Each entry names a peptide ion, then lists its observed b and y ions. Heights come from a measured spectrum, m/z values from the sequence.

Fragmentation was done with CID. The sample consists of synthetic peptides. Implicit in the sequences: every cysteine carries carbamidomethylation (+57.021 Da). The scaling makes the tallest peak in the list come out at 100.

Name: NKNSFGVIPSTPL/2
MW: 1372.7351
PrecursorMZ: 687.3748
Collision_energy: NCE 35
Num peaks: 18
229.155 12 y2
330.202 3 y3
479.261 2 b9(2+)
514.287 74 y5
573.301 3 b11(2+)
591.289 6 b5
621.828 3 b12(2+)
627.371 38 y6
630.353 2 y12(2+)
648.310 3 b6
747.378 34 b7
783.461 3 y8
860.462 100 b8
930.529 2 y9
957.515 2 b9
1044.547 3 b10
1131.604 2 y11
1145.595 25 b11

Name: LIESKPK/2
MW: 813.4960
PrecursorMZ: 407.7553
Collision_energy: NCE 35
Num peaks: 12
227.175 24 b2
244.166 2 y2
286.176 2 b5(2+)
351.213 10 y6(2+)
356.218 3 b3
372.261 2 y3
443.250 1 b4
459.293 12 y4
571.345 5 b5
588.335 100 y5
668.398 1 b6
701.419 5 y6

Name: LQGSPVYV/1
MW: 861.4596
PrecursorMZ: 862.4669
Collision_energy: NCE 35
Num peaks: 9
281.150 12 y2
386.203 3 b4
477.271 100 y4
483.256 2 b5
564.303 31 y5
582.325 37 b6
621.324 18 y6
745.388 62 b7
749.383 3 y7

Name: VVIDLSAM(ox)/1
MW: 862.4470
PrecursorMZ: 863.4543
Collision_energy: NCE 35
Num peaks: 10
312.228 2 b3
324.122 14 y3
427.255 51 b4
437.206 17 y4
540.339 61 b5
552.233 41 y5
627.371 58 b6
665.317 48 y6
698.408 100 b7
764.386 3 y7

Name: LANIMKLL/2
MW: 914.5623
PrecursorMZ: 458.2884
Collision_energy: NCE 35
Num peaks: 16
132.102 15 y1
185.128 31 b2
245.186 23 y2
299.171 23 b3
366.228 23 y6(2+)
373.281 23 y3
392.741 54 b7(2+)
401.746 15 y7(2+)
412.255 69 b4
504.321 85 y4
543.296 23 b5
617.405 23 y5
671.391 23 b6
731.448 100 y6
784.475 77 b7
802.486 8 y7